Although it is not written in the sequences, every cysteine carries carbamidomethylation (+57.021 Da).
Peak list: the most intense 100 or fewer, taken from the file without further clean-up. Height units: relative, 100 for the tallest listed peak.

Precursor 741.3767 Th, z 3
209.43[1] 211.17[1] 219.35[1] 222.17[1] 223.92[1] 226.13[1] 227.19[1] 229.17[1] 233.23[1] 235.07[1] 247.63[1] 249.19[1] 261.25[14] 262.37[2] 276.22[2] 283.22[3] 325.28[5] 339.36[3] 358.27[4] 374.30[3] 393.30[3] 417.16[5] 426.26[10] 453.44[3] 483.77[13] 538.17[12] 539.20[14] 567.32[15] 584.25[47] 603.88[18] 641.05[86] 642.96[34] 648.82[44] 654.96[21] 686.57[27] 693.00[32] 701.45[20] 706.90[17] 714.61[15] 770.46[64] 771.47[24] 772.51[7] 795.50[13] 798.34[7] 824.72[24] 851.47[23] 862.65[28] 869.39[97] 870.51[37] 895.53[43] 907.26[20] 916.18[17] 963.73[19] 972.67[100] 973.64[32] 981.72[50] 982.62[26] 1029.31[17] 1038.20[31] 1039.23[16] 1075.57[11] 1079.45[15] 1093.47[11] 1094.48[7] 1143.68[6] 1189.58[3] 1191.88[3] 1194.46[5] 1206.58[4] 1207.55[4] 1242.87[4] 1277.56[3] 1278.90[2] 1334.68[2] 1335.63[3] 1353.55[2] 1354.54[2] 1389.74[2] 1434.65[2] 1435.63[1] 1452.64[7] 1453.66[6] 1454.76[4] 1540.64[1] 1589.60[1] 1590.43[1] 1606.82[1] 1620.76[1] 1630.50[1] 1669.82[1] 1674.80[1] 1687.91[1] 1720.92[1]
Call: QPIAAETSAPINSGDPPTTILE - 90%
Formula: C96H156N24O36
Calculated mass: 2221.1114 Da
Precursor error: -1.4 ppm
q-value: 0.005
Source protein: Y-box-binding protein 2 (Ybx2, Q9Z2C8)
Residues: 339-360
Measured neutral mass: 2221.108 Da
Peak assignments: 972.67 -> b20-H2O++ | 869.39 -> b9 | 641.05 -> b13++ | 770.46 -> y7 | 981.72 -> b20++ | 870.51 -> b9 isotope | 1038.20 -> b21++ | 862.65 -> y17-H2O++ | 771.47 -> y7 isotope | 851.47 -> b9-H2O | 916.18 -> b19-H2O++ | 1029.31 -> y10 or b21-H2O++ | 1079.45 -> b11 | 261.25 -> y2 | 483.77 -> b10++ | 798.34 -> b8 | 1452.64 -> b15 | 1143.68 -> y11 | 1453.66 -> b15 isotope | 339.36 -> b3 | 393.30 -> b4-NH3 | 374.30 -> y3 | 1335.63 -> y13-H2O | 1353.55 -> y13 | 1354.54 -> y13 isotope | 1434.65 -> b15-H2O | 1435.63 -> b15-H2O isotope

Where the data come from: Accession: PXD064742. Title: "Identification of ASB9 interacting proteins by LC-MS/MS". The sample was prepared from Mus musculus. The sample: material: testis lysate; treatment: immunoprecipitation with anti-ASB9 antibody; extract: ASB9 immunoprecipitate, in-gel digest. The digesting enzyme was trypsin. The measurements were made on LTQ Orbitrap Velos. Fragment tolerance: 0.5 m/z.